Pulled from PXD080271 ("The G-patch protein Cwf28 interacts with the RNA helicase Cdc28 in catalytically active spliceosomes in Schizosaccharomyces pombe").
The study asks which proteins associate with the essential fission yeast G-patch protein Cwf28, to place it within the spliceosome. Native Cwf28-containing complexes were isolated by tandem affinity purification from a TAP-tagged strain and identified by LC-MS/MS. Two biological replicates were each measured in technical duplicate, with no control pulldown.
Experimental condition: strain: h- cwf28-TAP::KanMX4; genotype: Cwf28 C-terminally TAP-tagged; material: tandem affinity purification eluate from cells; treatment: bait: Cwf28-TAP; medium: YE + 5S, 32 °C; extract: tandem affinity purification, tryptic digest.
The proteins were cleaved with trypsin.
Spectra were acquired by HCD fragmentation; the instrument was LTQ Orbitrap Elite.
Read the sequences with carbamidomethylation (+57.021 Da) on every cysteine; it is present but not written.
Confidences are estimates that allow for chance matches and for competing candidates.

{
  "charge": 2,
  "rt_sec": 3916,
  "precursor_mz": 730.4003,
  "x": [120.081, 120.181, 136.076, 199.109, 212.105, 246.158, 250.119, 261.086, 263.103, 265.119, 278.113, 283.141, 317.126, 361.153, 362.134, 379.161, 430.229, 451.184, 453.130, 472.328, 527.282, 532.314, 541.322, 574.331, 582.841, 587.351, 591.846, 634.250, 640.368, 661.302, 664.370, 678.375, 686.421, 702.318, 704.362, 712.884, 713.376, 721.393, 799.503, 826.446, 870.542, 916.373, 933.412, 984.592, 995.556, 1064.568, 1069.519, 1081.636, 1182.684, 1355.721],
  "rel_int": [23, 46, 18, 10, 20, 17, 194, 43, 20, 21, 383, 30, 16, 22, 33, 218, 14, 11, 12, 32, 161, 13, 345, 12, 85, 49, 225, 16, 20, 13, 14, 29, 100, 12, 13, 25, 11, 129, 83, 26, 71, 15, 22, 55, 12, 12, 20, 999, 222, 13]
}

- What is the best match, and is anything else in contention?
  NYTPNALVDLIAR, probability 0.99

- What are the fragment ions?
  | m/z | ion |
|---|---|
| 246.158 | y2 |
| 472.328 | y4 |
| 587.351 | y5 |
| 686.421 | y6 |
| 799.503 | y7 |
| 870.542 | y8 |
| 984.592 | y9 |
| 1081.636 | y10 |
| 541.322 | y10 2+ |
| 1182.684 | y11 |
| 591.846 | y11 2+ |
| 278.113 | b2 |
| 379.161 | b3 |
| 532.314 | y10-H2O 2+ |
| 582.841 | y11-H2O 2+ |
| 664.370 | y12-H2O 2+ |
| 261.086 | b2-NH3 |
| 361.153 | b3-H2O |
| 362.134 | b3-NH3 |
| 250.119 | a2 |
| 721.393 | parent-H2O 2+ |
| 199.109 | internal-TP |
| 212.105 | internal-PN |
| 265.119 | internal-YT |
| 283.141 | internal-PNA |
| 136.076 | immonium Y |

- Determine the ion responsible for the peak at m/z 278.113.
  The signal at m/z 278.113 is annotated b2: the first 2 residues (NY), charge 1+.

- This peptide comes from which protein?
  Elongator complex protein 3 (elp3, O14023), residues 336 to 348.